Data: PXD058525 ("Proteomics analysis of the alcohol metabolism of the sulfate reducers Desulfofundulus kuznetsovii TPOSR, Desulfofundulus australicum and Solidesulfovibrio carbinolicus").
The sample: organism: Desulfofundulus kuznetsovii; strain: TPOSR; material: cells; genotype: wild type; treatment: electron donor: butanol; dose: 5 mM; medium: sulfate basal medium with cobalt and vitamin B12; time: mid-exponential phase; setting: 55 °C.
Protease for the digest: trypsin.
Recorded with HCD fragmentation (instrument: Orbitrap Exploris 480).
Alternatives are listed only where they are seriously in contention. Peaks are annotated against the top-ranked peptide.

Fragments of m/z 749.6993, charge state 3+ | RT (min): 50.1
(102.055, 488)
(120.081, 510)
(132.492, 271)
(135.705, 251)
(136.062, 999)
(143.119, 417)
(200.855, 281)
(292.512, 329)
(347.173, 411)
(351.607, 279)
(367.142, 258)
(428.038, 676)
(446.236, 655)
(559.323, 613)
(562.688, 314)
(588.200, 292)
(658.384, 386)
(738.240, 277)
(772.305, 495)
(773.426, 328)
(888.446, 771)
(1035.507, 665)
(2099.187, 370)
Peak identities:
y3 +GDR: 347.173
y4 +V: 446.236
y5 +L: 559.323
y6 +V: 658.384
y7 +D: 773.426
y8 +D: 888.446
y9 +F: 1035.507
b8: 772.305
a2: 143.119
imm E: 102.055
imm F: 120.081
Suggested sequence: GIEEDGGNLVVEFDDVLVGDR (0.90)
PTMs: none; Monoisotopic mass: 2246.0703 Da; Intensity explained: 56%; Cleavages seen: 8 of 20; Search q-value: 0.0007